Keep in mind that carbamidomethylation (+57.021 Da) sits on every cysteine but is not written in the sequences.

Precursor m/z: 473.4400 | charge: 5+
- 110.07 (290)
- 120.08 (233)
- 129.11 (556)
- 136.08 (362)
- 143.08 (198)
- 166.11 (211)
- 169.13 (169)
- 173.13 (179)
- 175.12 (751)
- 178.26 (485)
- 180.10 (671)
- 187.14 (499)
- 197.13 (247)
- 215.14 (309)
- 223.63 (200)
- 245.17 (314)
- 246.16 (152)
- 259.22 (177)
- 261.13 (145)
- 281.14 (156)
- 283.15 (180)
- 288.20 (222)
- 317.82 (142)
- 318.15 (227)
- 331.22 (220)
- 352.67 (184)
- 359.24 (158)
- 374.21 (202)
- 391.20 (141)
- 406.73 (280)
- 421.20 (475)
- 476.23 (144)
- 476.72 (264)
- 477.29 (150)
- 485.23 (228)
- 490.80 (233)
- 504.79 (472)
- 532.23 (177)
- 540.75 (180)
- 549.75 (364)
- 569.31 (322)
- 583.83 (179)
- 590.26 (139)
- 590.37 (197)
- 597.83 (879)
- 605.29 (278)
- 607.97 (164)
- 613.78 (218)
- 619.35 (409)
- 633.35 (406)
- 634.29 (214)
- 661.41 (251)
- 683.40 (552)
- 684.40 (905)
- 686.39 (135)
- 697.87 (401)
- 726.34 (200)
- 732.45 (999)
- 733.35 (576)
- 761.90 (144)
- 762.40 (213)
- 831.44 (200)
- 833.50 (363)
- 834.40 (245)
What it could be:
- REAWLRPVEGAEQHEEDRR | very high
Modified residues: none | Elemental formula: C99H155N35O33 | Matched intensity: 36% | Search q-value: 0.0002 | Stretches of unproven order: R1-R6, P7-V8
Peak assignments: 110.07 -> H immonium | 166.11 -> y2++ | 175.12 -> y1 | 223.63 -> y3++ | 281.14 -> y6+++ | 331.22 -> y2 | 352.67 -> y5++ | 406.73 -> b6++ | 421.20 -> y6++ | 476.23 -> y7-H2O++ | 476.72 -> y7-NH3++ | 485.23 -> y7++ | 504.79 -> b8++ | 540.75 -> y8-H2O++ | 549.75 -> y8++ | 569.31 -> b9++ | 597.83 -> b10++ | 613.78 -> y10++ | 633.35 -> b11++ | 697.87 -> b12++ | 761.90 -> b13++ | 762.40 -> b13++ isotope

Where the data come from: Taxonomy: Rhizobium etli CFN 42. Conditions of this sample: strain: CFN42; material: bacteroids from root nodules; setting: symbiosis with Phaseolus vulgaris; time: 18 days post-inoculation. enzyme=trypsin. Instrument used: LTQ. Fragmentation used: HCD.